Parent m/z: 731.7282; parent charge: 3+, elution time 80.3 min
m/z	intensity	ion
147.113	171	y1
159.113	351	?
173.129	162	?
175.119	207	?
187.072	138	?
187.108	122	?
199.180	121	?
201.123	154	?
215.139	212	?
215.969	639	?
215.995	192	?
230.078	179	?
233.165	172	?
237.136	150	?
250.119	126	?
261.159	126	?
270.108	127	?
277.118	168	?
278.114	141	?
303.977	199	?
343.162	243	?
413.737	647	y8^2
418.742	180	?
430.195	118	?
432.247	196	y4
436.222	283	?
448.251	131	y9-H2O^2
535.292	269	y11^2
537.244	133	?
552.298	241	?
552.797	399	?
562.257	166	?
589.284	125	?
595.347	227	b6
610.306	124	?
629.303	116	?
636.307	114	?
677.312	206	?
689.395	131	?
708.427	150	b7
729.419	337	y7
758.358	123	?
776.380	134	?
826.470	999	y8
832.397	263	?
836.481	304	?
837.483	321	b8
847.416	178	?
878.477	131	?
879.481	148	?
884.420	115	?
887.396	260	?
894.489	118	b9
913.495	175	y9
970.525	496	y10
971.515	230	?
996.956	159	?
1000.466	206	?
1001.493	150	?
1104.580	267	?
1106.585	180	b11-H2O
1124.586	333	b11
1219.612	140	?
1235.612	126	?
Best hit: TPSPLVLEGTEVGSPPLSPSTK
Reliability: high
Competing matches: none close
Modified residues: none; Chemical formula: C97H161N23O34; Error: +2.3 ppm; Explained intensity: 34%; Bonds covered: 11 of 21; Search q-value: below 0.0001; From protein: Lymphocyte specific protein 1 (LSP1, A0AAA9S939); Residues whose order the peaks leave open: T1-V6, T10-E11, P16-S18, P19-T21

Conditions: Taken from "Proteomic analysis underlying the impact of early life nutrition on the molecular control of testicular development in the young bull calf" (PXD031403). The sample was taken from Bos taurus. The sample: material: testes parenchyma. Enzyme: trypsin. Precursors were fragmented using HCD; instrument: Q Exactive.